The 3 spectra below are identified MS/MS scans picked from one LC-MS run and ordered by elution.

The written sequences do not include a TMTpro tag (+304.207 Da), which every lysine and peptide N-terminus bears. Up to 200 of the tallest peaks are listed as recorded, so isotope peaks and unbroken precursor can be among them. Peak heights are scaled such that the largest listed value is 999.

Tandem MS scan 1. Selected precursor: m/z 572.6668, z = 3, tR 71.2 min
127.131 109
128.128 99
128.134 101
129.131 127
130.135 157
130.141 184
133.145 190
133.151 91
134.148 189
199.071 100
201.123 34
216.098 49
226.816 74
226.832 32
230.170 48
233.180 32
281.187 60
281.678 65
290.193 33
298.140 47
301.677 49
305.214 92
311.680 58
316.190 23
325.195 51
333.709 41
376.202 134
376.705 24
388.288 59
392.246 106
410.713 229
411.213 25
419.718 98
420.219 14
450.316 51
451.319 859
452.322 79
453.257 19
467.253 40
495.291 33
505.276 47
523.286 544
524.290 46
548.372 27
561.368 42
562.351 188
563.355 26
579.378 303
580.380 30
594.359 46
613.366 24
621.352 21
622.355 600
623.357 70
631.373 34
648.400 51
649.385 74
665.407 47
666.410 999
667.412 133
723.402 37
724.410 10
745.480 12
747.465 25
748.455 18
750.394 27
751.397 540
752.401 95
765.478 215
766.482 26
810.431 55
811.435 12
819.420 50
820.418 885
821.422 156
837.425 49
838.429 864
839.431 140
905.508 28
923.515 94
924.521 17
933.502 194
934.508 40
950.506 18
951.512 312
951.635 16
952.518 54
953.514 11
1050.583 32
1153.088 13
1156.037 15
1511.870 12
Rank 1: SMVESLVSQK (very strong, 99%)
Interpreted peaks:
451.319: y1
579.378: y2
290.193: y2^2
666.410: y3
333.709: y3^2
765.478: y4
392.246: b1
523.286: b2
622.355: b3
751.397: b4
838.429: b5
951.512: b6
1050.583: b7
561.368: y2-18
562.351: y2-17
281.678: y2-17^2
648.400: y3-18
649.385: y3-17
325.195: y3-17^2
747.465: y4-18
748.455: y4-17
505.276: b2-18
820.418: b5-18
933.502: b6-18
495.291: a2
594.359: a3
723.402: a4
810.431: a5
923.515: a6
201.123: int(SL)
216.098: int(SQ)
305.214: tag ion
127.131: reporter ion
128.128: reporter ion
128.134: reporter ion
129.131: reporter ion
130.135: reporter ion
130.141: reporter ion
133.145: reporter ion
133.151: reporter ion
134.148: reporter ion
452.322: y1+i
524.290: b2+i
563.355: y2-17+i
580.380: y2+i
623.357: b3+i
667.412: y3+i
724.410: a4+i
752.401: b4+i
766.482: y4+i
811.435: a5+i
821.422: b5-18+i
839.431: b5+i
924.521: a6+i
934.508: b6-18+i
952.518: b6+i
953.514: b6+2i

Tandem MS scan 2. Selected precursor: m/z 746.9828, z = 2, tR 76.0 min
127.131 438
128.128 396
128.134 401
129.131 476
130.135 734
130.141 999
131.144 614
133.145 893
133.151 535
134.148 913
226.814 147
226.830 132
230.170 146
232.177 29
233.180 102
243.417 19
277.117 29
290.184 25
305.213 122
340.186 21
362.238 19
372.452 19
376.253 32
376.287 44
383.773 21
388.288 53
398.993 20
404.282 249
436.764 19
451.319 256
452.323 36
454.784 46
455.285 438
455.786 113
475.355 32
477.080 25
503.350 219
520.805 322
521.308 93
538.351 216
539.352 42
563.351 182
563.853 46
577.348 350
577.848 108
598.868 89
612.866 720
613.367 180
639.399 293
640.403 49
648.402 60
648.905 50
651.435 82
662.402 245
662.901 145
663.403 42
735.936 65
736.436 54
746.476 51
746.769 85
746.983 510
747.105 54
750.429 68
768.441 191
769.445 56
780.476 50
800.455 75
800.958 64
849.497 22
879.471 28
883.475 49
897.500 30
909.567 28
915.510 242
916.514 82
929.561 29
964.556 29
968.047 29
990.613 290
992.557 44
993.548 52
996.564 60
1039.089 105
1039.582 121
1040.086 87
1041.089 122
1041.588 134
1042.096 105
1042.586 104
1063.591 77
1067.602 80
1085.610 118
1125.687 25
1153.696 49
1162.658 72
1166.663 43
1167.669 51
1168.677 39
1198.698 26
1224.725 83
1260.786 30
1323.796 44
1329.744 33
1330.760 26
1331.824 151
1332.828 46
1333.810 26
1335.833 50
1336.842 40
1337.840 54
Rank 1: VVPLESLK (strong, 95%)
Interpreted peaks:
451.319: y1
651.435: y3
780.476: y4
990.613: y6
404.282: b1
503.350: b2
929.561: b6
376.287: a1
475.355: a2
746.983: parent^2
305.213: tag ion
127.131: reporter ion
128.128: reporter ion
128.134: reporter ion
129.131: reporter ion
130.135: reporter ion
130.141: reporter ion
131.144: reporter ion
133.145: reporter ion
133.151: reporter ion
134.148: reporter ion
452.323: y1+i
Likely interfering peptide: GKDMIAVFETSK (3+, m/z 746.77): y2 538.351, y3 639.399, y4 768.441, b3 909.567, y5 915.510, y7 1085.610, y8 1198.698, b6 1224.725, b7 1323.796, y9 1329.744

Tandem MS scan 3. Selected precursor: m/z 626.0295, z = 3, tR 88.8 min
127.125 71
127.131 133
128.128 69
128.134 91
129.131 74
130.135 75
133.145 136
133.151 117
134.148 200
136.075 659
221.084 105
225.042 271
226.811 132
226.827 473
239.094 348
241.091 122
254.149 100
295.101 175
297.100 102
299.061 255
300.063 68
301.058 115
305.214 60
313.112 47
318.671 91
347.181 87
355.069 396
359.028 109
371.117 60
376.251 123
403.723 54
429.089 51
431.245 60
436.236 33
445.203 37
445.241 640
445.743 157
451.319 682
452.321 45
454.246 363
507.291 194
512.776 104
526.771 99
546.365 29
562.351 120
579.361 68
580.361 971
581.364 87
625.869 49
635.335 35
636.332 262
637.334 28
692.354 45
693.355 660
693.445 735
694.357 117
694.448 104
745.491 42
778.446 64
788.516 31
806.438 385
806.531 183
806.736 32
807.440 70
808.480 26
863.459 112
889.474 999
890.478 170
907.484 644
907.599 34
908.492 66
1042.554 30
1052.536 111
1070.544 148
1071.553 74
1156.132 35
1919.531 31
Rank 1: AMEGLTYLLEK (very strong, 99%)
Interpreted peaks:
451.319: y1
580.361: y2
693.445: y3
806.531: y4
376.251: b1
507.291: b2
636.332: b3
693.355: b4
806.438: b5
907.484: b6
1070.544: b7
562.351: y2-18
788.516: y4-18
889.474: b6-18
1052.536: b7-18
778.446: a5
1042.554: a7
136.075: immonium Y
305.214: tag ion
127.125: reporter ion
127.131: reporter ion
128.128: reporter ion
128.134: reporter ion
129.131: reporter ion
130.135: reporter ion
133.145: reporter ion
133.151: reporter ion
134.148: reporter ion
452.321: y1+i
581.364: y2+i
637.334: b3+i
694.357: b4+i
694.448: y3+i
807.440: b5+i
890.478: b6-18+i
908.492: b6+i
1071.553: b7+i

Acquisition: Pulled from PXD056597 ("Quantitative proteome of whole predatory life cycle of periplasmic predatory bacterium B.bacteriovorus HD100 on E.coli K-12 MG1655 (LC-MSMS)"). The sample under study is from Bdellovibrio bacteriovorus HD100. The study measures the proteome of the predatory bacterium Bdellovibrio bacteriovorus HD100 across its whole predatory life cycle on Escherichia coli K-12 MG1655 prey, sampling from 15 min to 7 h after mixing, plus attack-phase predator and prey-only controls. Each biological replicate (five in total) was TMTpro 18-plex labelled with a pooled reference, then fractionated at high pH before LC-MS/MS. Sample conditions: strain: HD100 and K-12 MG1655; material: cell pellet; genotype: wild type; medium: Ca/HEPES buffer. The sample was digested using trypsin. Instrument used: Orbitrap Fusion Lumos.